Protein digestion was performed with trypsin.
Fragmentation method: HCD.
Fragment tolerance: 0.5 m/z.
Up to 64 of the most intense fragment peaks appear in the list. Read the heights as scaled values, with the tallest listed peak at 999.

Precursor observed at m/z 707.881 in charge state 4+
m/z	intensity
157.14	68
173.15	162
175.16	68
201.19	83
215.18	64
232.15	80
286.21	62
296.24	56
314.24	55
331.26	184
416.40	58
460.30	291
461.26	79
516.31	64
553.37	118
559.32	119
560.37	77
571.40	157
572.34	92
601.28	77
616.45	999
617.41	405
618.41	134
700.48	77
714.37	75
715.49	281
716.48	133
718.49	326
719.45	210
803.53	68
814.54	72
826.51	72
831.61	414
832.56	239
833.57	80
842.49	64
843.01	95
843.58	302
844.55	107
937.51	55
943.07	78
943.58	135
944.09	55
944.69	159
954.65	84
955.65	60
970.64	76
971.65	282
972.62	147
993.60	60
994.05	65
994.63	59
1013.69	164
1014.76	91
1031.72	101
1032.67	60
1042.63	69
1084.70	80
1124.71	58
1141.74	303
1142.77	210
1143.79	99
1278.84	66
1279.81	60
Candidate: [Carbamidomethyl]-KGIQSFLLSIYNEHGIQQVGVEVGR
Probability correct: 60%
Alternative assignments: none in contention
Annotated peaks:
y1+ 175.16
y2+ 232.15
y3+ 331.26
y4+ 460.30
y5+ 559.32
y6+ 616.45
y7+ 715.49
y8+ 843.58
y9+ 971.65
y10+ 1084.70
y11+ 1141.74
y12+ 1278.84
y15++ 843.01
y17++ 943.07
b5+ 571.40
b5++ 286.21
b6+ 718.49
b7+ 831.61
b7++ 416.40
b8+ 944.69
b9+ 1031.72
b9++ 516.31
b17++ 993.60
y3-NH3+ 314.24
y8-NH3+ 826.51
y9-NH3+ 954.65
y11-NH3+ 1124.71
b5-H2O+ 553.37
b6-H2O+ 700.48
b7-NH3+ 814.54
b9-H2O+ 1013.69
a7+ 803.53
y4+ iso1 461.26
y6+ iso1 617.41
y7+ iso1 716.48
b7+ iso1 832.56
y9-NH3+ iso1 955.65
y9+ iso1 972.62
b9-H2O+ iso1 1014.76
b9+ iso1 1032.67
y11+ iso1 1142.77